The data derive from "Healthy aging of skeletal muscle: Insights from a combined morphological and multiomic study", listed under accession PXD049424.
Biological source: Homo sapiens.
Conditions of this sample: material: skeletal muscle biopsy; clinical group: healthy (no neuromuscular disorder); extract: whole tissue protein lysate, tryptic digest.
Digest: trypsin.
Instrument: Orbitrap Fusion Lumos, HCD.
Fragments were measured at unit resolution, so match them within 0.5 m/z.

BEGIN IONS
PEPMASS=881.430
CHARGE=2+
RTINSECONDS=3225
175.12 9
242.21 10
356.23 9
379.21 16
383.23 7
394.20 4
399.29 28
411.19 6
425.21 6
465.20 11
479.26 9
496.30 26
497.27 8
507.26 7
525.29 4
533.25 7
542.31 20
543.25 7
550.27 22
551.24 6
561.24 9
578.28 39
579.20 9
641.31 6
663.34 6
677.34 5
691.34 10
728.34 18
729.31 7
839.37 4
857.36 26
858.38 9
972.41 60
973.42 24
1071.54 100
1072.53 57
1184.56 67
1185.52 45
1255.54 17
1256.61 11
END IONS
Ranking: {"IKNC[Trioxidation]AIVDESVYGFR": 0.90}
Modified residues: trioxidation on C4 | Elemental formula: C76H120N20O26S | Intensity explained: 85% | Precursor neutral mass: 1760.845 Da
What each peak is: 175.12 y1 | 242.21 b2 | 356.23 b3 | 379.21 y3 | 479.26 a4 | 507.26 b4 | 525.29 y4-NH3 | 542.31 y4 | 543.25 y4 iso1 | 550.27 a5 | 561.24 b5-NH3 | 578.28 b5 | 579.20 b5 iso1 | 641.31 y5 | 663.34 a6 | 691.34 b6 | 728.34 y6 | 729.31 y6 iso1 | 839.37 y7-H2O | 857.36 y7 | 858.38 y7 iso1 | 972.41 y8 | 973.42 y8 iso1 | 1071.54 y9 | 1072.53 y9 iso1 | 1184.56 y10 | 1185.52 y10 iso1 | 1255.54 y11 | 1256.61 y11 iso1